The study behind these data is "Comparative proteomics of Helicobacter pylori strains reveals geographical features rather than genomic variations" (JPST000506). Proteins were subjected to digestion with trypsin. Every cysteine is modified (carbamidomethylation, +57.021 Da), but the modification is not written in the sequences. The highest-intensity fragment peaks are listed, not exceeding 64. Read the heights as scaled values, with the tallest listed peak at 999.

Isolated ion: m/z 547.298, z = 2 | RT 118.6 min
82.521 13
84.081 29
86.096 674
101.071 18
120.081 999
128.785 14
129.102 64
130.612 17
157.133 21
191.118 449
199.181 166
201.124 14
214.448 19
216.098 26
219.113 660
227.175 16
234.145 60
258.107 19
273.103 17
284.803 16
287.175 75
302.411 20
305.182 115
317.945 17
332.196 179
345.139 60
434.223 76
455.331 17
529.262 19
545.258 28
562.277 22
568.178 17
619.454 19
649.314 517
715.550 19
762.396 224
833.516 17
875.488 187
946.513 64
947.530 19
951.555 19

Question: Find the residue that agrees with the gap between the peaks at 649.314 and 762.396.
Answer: Difference 113.082, in line with leucine or isoleucine (L/I) (residue mass 113.084).

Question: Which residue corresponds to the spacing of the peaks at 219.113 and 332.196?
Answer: Between the peaks lies a gap of 113.083, matching leucine or isoleucine (L/I), for which the residue mass is 113.084.

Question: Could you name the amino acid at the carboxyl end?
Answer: K, lysine.

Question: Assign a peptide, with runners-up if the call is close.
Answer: FALINTEASK
Confidence in the match: 0.99

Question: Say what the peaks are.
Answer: immonium K-NH3 at 84.081; immonium L/I at 86.096; immonium F at 120.081; y1-H2O at 129.102; a2 at 191.118; int LI-CO at 199.181; int NT at 216.098; b2 at 219.113; int LI at 227.175; y2 at 234.145; y3-H2O at 287.175; y3 at 305.182; b3 at 332.196; int NTE at 345.139; y4 at 434.223; y6 at 649.314; y7 at 762.396; y8 at 875.488; y9 at 946.513

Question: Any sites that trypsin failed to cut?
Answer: Count: 0.